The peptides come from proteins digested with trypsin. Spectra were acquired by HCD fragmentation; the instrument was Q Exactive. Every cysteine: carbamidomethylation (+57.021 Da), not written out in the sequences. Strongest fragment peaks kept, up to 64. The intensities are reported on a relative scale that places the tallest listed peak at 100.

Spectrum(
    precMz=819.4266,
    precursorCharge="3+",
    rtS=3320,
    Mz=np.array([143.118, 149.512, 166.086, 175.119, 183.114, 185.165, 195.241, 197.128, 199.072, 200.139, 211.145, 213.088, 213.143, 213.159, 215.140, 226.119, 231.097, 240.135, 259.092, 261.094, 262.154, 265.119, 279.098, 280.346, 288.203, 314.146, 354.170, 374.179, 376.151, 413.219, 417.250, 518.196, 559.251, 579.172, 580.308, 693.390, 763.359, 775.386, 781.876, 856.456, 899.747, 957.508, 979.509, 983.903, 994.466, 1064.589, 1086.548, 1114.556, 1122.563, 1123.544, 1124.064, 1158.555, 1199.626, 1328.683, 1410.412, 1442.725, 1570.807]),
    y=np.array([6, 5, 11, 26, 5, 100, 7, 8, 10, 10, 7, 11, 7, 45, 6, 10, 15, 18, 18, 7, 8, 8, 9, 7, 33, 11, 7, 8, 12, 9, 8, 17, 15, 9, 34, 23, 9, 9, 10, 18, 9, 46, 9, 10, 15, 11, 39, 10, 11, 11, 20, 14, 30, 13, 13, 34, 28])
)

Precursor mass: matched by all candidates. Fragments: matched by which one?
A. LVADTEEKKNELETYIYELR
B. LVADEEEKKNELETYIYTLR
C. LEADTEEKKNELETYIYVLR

Candidate A. Matched b and y ions per candidate: 14 for A, 4 for B and 3 for C.

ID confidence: secure
Fragment matches:
175.119,y1
185.165,a2
213.088,TE-H2O internal
213.159,b2
231.097,TE internal
259.092,EE internal
265.119,TY internal
288.203,y2
417.250,y3
580.308,y4
693.390,y5
856.456,y6
957.508,y7
1086.548,y8
1122.563,y18²⁺
1199.626,y9
1328.683,y10
1442.725,y11
1570.807,y12